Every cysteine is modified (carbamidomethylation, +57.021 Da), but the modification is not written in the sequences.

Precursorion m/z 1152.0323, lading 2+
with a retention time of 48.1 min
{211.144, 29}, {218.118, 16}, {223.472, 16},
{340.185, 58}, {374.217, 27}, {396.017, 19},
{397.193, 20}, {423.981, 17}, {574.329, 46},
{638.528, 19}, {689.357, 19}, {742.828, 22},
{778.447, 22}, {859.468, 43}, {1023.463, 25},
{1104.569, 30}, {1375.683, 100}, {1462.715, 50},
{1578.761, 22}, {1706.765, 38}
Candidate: QEPLEEDSPSSSSAGLDK(lac)AQR [tentative, 40%]
Measured neutral mass: 2302.050 Da
Fragment annotation: 1375.68 [y13] | 340.19 [internal EPL] | 1462.72 [y14] | 574.33 [y4] | 859.47 [y7] | 1706.77 [y16] | 1104.57 [y10] | 211.14 [internal PL] | 374.22 [y3] | 689.36 [y5]

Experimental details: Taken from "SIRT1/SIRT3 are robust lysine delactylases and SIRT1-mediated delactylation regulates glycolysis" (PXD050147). This sample is of Homo sapiens origin. The study asks whether the sirtuins SIRT1 and SIRT3 remove lysine lactylation (Kla) and which proteins they target. Proteins from wild-type, SIRT1 knockout and SIRT3 knockout HepG2 cells were digested, and lactylated or acetylated peptides were enriched with pan-specific antibodies and quantified. The sample: strain: HepG2; material: cells; health: hepatoblastoma; genotype: SIRT1 knockout; extract: lysine lactylation peptide enrichment (pan anti-Kla). For digestion, trypsin was used. Instrument = Q Exactive HF; fragmentation = HCD.